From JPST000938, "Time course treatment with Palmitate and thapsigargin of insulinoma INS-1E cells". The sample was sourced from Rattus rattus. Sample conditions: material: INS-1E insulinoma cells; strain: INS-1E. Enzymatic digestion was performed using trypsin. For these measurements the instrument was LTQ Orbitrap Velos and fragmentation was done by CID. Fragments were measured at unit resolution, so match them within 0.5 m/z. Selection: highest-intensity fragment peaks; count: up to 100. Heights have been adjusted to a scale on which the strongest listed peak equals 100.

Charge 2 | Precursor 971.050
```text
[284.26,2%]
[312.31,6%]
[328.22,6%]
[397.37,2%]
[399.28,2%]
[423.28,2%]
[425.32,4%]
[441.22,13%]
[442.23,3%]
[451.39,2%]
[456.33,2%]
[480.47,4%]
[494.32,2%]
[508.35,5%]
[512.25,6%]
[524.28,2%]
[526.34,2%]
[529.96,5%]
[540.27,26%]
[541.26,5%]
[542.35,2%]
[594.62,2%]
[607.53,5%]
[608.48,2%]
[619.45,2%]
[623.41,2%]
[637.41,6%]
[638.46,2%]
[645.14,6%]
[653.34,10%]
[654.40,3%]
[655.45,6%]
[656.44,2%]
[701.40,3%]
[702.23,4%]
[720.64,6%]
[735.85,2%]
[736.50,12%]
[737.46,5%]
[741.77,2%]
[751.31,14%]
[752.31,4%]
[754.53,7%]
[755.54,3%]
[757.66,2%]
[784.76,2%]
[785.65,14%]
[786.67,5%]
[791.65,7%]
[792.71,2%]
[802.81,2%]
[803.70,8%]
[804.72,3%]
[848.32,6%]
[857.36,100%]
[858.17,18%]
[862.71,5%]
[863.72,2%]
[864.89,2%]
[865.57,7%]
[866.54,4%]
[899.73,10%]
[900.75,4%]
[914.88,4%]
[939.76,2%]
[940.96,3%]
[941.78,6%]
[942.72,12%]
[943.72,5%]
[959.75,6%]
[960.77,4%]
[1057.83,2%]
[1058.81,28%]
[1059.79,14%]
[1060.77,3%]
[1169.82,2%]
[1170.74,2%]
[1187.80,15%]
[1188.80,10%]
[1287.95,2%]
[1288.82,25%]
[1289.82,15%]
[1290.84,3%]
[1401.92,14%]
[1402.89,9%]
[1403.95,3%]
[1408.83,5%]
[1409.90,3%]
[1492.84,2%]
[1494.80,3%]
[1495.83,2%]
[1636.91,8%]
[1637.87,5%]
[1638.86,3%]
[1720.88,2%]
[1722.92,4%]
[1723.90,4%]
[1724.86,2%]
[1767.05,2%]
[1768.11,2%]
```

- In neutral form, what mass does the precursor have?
  1940.085 Da = 2 × (m/z − 1.00728).

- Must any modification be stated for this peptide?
  Yes, it is modified: acetylation on the N-terminus and an iTRAQ 8-plex tag on K14.

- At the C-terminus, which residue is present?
  Arginine (R).

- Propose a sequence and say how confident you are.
  [Acetyl]-ADPDVLTEVPAALK[iTRAQ8plex]R
Confidence in the match: 99%

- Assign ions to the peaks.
  y2 +K[iTRAQ8plex]R: 607.53
y3 +L: 720.64
y4 +A: 791.65
y5 +A: 862.71
y6 +P: 959.75
y7 +V: 1058.81
y7++: 529.96
y8 +E: 1187.80
y9 +T: 1288.82
y9++: 645.14
y10 +L: 1401.92
y11++ +V: 751.31
y13++ +PD: 857.36
b4: 441.22
b5 +V: 540.27
b6 +L: 653.34
b7 +T: 754.53
b14: 1767.05
y6-NH3: 942.72
y8-H2O: 1169.82
b4-H2O: 423.28
b7-H2O: 736.50
b8-H2O: 865.57
a5: 512.25
b4 13C: 442.23
b5 13C: 541.26
y2 13C: 608.48
b6 13C: 654.40
b7-H2O 13C: 737.46
b7 13C: 755.54
y4 13C: 792.71
y5 13C: 863.72
b8-H2O 13C: 866.54
y6-NH3 13C: 943.72
y6 13C: 960.77
y7 13C: 1059.79
y8 13C: 1188.80
y9 13C: 1289.82
y10 13C: 1402.89
b14 13C: 1768.11

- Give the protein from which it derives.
  General transcription factor IIE subunit 1 (Gtf2e1, A6IR94, Rattus norvegicus), residues 2 to 16.